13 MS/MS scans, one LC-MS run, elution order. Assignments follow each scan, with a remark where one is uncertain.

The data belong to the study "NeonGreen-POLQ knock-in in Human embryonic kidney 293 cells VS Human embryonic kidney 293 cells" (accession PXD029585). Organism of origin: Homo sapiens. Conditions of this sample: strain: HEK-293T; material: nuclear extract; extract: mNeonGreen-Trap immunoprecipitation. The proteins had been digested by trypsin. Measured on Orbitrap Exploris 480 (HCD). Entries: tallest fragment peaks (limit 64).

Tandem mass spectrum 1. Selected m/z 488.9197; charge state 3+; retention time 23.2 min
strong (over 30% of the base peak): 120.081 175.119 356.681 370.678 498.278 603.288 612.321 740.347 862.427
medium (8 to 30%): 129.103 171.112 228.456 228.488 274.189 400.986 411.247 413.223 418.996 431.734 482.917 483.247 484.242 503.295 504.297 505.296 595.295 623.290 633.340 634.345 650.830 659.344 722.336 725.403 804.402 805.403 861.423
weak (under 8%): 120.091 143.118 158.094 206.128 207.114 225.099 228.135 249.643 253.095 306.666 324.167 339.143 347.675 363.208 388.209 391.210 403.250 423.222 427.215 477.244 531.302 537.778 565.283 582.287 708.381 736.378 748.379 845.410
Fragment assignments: y1 +R (175.119); y2 +V (274.189); y3 +H (411.247); y3++ (206.128); y4 +S (498.278); y4++ (249.643); y5 +N (612.321); y5++ (306.666); y6 +L (725.403); y6++ (363.208); y7++ +H (431.734); y9++ +PD (537.778); y11++ +SR (659.344); b3 +FSR (391.210); b5 +PD (603.288); b6 +H (740.347); b6++ (370.678); b7++ +L (427.215); b8++ +N (484.242); y1-NH3 (158.094); y5-NH3 (595.295); y6-NH3 (708.381); y7-NH3++ (423.222); y11-NH3++ (650.830); b6-H2O (722.336); a2 (207.114); p-H2O+++ (482.917); p-NH3+++ (483.247); SH internal (225.099); LN internal (228.135); DH internal (253.095); SHV internal (324.167); NSH internal (339.143); imm F (120.081)
Sequences that fit:
#1 FSRPDHLNSHVR [almost certain]
Mass error: -0.6 ppm; Bonds covered: 9 of 11; Species: Homo sapiens; Cleavage: one end was not made by the enzyme

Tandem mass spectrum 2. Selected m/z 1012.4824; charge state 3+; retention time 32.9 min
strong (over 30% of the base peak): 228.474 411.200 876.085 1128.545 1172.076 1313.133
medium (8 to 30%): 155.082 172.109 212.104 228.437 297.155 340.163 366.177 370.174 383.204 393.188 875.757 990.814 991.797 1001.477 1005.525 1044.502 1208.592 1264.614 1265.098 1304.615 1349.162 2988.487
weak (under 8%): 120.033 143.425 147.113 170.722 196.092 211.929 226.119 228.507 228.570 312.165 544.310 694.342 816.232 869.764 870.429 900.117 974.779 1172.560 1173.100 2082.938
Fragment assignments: y1 +K (147.113); y6 (544.310); y24++ (1044.502); y26++ +PA (1128.545); y27++ +S (1172.076); y30++ +GGA (1264.614); y31++ +P (1313.133); b3 +GGP (212.104); b5 +GA (340.163); b6 +A (411.200); y31-NH3++ (1304.615); b6-H2O (393.188); a5 (312.165); a6 (383.204); PGA internal (226.119); PGAA internal (297.155); PGGAS internal (370.174)
Sequences that fit:
#1 GGPGAAPGGASPASSSSAASSPSS[+27.9949]GRAPGAAPSAAAK [less likely]
#2 GGPGAAPGGASPASSSSAAS[+27.9949]SPSSGRAPGAAPSAAAK [less likely]
#3 GGPGAAPGGASPASSSSAASSPS[+27.9949]SGRAPGAAPSAAAK [less likely]
#4 GGPGAAPGGASPASSSSAASS[+27.9949]PSSGRAPGAAPSAAAK [less likely]
Too few site-determining ions to place the modification firmly.

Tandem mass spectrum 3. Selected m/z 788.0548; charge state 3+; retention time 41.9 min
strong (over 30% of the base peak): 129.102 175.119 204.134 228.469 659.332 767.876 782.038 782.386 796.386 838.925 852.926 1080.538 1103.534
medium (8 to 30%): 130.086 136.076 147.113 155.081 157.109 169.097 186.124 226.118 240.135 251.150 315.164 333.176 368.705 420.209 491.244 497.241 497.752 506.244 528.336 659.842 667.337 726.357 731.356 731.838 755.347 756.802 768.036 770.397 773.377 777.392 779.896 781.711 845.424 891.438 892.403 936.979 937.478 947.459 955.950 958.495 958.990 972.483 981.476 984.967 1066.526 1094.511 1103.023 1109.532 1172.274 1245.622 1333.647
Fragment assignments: y1 +R (175.119); y5++ (368.705); y7++ +EE (497.752); y11++ (726.357); y16++ (984.967); y18++ +HV (1103.023); b9++ (506.244); b15++ (891.438); b16++ +E (955.950); y1-H2O (157.109); y10-NH3 (1333.647); y18-NH3++ (1094.511); b9-H2O++ (497.241); p-H2O+++ (781.711); p-NH3+++ (782.038); imm Y (136.076); y18++ isotope (1103.534)
Sequences that fit:
#1 RHVSTAEETVQEEEREIYR as its M+1 isotope [highly likely]
Bonds covered: 9 of 18; Species: Homo sapiens

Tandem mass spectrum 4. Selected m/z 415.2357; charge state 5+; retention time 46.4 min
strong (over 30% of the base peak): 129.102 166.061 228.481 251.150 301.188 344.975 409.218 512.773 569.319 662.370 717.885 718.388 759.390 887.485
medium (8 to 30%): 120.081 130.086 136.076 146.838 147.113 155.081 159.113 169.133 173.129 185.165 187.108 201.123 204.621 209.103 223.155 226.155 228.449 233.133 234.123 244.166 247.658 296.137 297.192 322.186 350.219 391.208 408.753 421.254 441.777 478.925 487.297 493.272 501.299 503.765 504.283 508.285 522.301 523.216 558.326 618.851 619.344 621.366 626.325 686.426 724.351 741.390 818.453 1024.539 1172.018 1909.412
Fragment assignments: none
Sequences that fit: unknown

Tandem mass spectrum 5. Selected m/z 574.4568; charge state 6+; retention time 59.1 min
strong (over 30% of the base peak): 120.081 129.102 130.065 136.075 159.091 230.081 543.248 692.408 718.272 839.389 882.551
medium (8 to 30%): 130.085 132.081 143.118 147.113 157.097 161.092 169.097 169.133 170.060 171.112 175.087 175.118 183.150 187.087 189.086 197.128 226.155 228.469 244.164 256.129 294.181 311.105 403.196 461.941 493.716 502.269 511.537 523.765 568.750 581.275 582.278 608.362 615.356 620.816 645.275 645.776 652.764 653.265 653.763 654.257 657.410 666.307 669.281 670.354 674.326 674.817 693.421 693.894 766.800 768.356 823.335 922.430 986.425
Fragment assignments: y1 +R (175.118); y6 (657.410); y8 +PK (882.551); y11++ +SFV (608.362); y13++ +PA (692.408); y13+++ (461.941); b13++ (718.272); b14++ +P (766.800); b14+++ (511.537); b15++ +L (823.335); b13-H3PO4++ (669.281); PAS internal (256.129); PASF internal (403.196); PASFV internal (502.269); imm F (120.081)
Sequences that fit:
#1 RHDS[+79.9663]SGSGHSAFEPLVASGVPASFVPKPGSLKR [less likely]
#2 RHDSS[+79.9663]GSGHSAFEPLVASGVPASFVPKPGSLKR [less likely]
#3 RHDSSGS[+79.9663]GHSAFEPLVASGVPASFVPKPGSLKR [less likely]
#4 RHDSSGSGHS[+79.9663]AFEPLVASGVPASFVPKPGSLKR [less likely]
Too few site-determining ions to place the modification firmly.
Species: Homo sapiens

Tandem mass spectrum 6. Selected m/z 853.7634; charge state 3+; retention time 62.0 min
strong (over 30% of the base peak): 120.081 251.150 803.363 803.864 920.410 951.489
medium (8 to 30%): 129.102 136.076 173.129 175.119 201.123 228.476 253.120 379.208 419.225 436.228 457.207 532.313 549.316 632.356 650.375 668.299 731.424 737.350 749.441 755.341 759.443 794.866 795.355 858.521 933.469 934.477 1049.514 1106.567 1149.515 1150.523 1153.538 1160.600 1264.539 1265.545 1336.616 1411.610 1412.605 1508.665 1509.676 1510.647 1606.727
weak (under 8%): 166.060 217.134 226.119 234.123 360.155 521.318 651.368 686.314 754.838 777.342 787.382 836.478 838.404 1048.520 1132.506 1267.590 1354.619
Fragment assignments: y4 (419.225); y5 +I (532.313); y7 +NI (759.443); y8 +V (858.521); y11 +CQA (1160.600); b2 +IS (201.123); b11 (1106.567); y1-H2O (129.102); a2 (173.129); imm Y (136.076)
Sequences that fit:
#1 ISGVALHDQGQYECQAVNIIGSQK as its M+1 isotope [highly likely]
Bonds covered: 7 of 23; Species: Homo sapiens

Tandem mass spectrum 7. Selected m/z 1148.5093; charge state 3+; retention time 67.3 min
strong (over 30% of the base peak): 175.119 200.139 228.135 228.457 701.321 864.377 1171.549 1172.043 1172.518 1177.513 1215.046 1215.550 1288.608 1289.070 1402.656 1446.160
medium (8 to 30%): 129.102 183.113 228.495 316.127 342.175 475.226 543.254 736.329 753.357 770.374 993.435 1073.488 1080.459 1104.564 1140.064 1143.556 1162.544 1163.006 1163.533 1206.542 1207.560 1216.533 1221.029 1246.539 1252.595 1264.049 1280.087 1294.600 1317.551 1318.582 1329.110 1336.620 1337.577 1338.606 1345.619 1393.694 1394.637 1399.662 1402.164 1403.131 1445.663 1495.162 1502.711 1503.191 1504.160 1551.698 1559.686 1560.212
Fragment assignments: y1 +R (175.119); y4 +NGE (475.226); y6 +PE (701.321); y7 +Y (864.377); y8 +E (993.435); y9 +S (1080.459); y10 +P (1177.513); y22++ (1264.049); y23++ +F (1337.577); b2 +NL (228.135); b3 +N (342.175); b5 +NS (543.254); b7 +NL (770.374); y11-H3PO4 (1246.539); y20-H2O++ (1163.006); y21-H3PO4++ (1171.549); y22-H3PO4++ (1215.046); y25-H3PO4++ (1402.164); y26-H3PO4++ (1445.663); b7-NH3 (753.357); a2 (200.139); NNS internal (316.127); y21-H3PO4++ isotope (1172.043); y22-H3PO4++ isotope (1215.550); y25-H3PO4++ isotope (1402.656); y26-H3PO4++ isotope (1446.160)
Sequences that fit:
#1 NLNNSNLFSPVNRDSENLAS[+79.9663]PSEYPENGER [almost certain]
Mass error: -0.1 ppm; Bonds covered: 12 of 29; Species: Homo sapiens

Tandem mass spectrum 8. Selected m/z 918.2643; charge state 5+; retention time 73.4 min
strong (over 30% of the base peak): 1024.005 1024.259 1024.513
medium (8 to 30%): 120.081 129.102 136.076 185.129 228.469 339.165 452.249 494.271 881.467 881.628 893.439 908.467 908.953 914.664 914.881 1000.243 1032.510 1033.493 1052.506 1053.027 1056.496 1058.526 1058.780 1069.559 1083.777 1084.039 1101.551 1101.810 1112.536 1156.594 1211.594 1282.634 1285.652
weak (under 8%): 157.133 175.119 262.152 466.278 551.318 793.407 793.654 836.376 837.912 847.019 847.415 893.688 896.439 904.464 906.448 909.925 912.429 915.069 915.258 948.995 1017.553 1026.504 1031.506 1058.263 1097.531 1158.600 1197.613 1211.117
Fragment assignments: y1 +R (175.119); y2 +S (262.152); y8 (904.464); y9 +L (1017.553); y17++ (1033.493); b2 +AL (185.129); b5 +ATH (494.271); b11 (1158.600); b18++ (1026.504); b19++ +D (1084.039); y17-H2O++ (1024.513); a2 (157.133); a5 (466.278); p-NH3^5 (914.664); imm F (120.081); imm Y (136.076)
Sequences that fit:
#1 ALATHPGISFYEEPRERPDLQLQDRYEEIDLETGILESR as its M+1 isotope [highly likely]
Bonds covered: 10 of 38; Species: Homo sapiens

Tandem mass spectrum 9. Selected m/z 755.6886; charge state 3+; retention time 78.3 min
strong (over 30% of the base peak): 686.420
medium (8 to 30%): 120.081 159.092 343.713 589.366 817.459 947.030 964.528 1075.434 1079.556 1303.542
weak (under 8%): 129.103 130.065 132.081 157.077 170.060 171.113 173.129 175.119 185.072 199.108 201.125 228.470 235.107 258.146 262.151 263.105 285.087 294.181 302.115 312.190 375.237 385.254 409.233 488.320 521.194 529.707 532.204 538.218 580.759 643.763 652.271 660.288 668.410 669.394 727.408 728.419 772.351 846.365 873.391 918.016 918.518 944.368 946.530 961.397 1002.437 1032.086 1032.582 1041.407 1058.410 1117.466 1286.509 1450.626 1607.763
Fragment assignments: none
Sequences that fit: unassigned

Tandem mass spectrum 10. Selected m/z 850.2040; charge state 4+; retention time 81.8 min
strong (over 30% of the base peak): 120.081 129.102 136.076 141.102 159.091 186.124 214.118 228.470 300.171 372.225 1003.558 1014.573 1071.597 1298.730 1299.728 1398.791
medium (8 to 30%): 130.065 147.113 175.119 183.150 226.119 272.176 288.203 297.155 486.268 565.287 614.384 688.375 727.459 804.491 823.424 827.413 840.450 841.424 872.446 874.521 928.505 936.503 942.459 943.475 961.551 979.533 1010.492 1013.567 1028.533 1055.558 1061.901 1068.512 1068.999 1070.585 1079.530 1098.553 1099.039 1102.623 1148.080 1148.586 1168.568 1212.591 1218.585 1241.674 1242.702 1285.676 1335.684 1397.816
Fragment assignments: none
Sequences that fit: none found

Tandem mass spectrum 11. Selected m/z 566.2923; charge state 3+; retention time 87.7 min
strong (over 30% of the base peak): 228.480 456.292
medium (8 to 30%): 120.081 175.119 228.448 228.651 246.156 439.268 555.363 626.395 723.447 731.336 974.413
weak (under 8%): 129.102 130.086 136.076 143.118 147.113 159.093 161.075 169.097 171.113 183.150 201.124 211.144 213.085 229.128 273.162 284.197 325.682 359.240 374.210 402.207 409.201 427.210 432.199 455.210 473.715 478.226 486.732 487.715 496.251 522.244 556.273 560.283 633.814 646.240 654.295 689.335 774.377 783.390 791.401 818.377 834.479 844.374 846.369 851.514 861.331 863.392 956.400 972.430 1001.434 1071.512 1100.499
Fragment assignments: y1 +R (175.119); y2 +A (246.156); y3 +L (359.240); y4 +P (456.292); y4++ (228.651); y5 +V (555.363); y6 +A (626.395); y7 +P (723.447); y8 +Q (851.514); b2 +LG (171.113); b3 +L (284.197); b7 (846.369); b8 +Q (974.413); y2-NH3 (229.128); y4-NH3 (439.268); y8-NH3 (834.479); y11-H2O++ (633.814); y14-H2O++ (783.390); b8-H2O (956.400); a2 (143.118); p-H2O+++ (560.283); PA internal (169.097); PL-CO internal (183.150); PL internal (211.144); imm F (120.081)
Sequences that fit:
#1 LGLEFFDQPAVPLAR with an aluminium ion in place of three protons (+23.958 Da) (unlocalised) [highly likely]
Species: Homo sapiens

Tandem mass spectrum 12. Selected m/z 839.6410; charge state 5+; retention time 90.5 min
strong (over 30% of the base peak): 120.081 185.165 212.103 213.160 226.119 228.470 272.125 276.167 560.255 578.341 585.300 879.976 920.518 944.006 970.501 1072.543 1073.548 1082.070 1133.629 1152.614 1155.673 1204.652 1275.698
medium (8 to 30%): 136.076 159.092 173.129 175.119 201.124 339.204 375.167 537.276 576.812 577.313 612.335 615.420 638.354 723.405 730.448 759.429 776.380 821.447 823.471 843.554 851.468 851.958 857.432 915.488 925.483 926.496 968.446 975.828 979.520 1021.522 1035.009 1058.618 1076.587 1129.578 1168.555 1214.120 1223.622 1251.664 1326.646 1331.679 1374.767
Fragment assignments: y1 +R (175.119); y5 (615.420); y6 +D (730.448); y10 (1058.618); y11 +P (1155.673); y11++ (578.341); b2 +VL (213.160); b20++ (1129.578); b22++ +ST (1223.622); y17-NH3++ (915.488); b24-H2O++ (1331.679); a2 (185.165); PGG internal (212.103); imm F (120.081)
Sequences that fit:
#1 VLLALFCHEPCRPLHQLATDSTFSLDQPGGTLDLTLIR as its M+3 isotope [about even]

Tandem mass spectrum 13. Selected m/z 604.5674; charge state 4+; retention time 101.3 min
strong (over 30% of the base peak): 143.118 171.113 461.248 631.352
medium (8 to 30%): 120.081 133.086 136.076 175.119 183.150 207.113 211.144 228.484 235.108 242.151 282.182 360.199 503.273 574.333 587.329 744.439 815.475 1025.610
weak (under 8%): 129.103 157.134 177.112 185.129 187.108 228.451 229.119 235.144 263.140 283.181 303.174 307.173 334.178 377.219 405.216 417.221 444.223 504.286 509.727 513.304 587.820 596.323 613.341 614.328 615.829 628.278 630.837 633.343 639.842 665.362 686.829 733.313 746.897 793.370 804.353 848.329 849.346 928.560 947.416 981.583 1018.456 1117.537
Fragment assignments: y1 +R (175.119); y2 +Q (303.174); y3 +G (360.199); y4 +T (461.248); y5 +L (574.333); y6 +G (631.352); y7 +I (744.439); y8 +A (815.475); y9 +L (928.560); y10 +P (1025.610); y10++ (513.304); b2 +GI (171.113); b3 +A (242.151); b4 +Y (405.216); b5 +V (504.286); b9 (1018.456); y4-NH3 (444.223); y6-H2O (613.341); y6-NH3 (614.328); y6-H2O++ (307.173); a2 (143.118); a4 (377.219); IA-CO internal (157.134); PL-CO internal (183.150); IA internal (185.129); VS internal (187.108); AY-CO internal (207.113); PL internal (211.144); VE internal (229.119); AY internal (235.108); YV-CO internal (235.144); YV internal (263.140); PLA internal (282.182); AYV internal (334.178); imm F (120.081); imm Y (136.076)
Sequences that fit:
#1 GIAYVEFVDVSSVPLAIGLTGQR with an aluminium ion in place of three protons (+23.958 Da); the site is not settled [highly likely]
Species: Homo sapiens